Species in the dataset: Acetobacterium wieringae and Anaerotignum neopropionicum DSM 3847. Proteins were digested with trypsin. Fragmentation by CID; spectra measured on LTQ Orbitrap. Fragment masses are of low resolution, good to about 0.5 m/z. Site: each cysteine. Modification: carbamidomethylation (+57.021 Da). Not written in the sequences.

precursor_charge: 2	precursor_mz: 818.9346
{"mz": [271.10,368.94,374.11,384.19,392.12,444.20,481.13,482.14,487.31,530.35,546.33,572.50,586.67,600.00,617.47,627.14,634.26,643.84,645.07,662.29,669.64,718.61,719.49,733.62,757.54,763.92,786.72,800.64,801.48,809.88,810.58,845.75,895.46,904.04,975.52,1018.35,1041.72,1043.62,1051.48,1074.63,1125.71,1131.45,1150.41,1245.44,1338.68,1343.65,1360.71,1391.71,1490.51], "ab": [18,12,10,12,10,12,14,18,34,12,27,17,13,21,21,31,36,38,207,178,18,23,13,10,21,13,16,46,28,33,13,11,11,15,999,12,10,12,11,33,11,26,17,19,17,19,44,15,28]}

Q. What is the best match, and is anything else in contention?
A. IYDNGVPEYVIQVK
Match probability: 0.99
Other contenders: none in contention

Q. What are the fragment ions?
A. {"y8": 975.52, "b6-NH3": 645.07, "b6": 662.29, "y12": 1360.71, "a6": 634.26, "y4": 487.31, "y9": 1074.63, "precursor-H2O++": 809.88, "b5-NH3": 546.33, "b9": 1051.48}

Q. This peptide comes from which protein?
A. Carbohydrate diacid regulator (cdaR, A0A136WBU8, Anaerotignum neopropionicum), residues 68 to 81.

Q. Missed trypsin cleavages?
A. Zero missed sites.

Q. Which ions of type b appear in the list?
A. b6 and b9.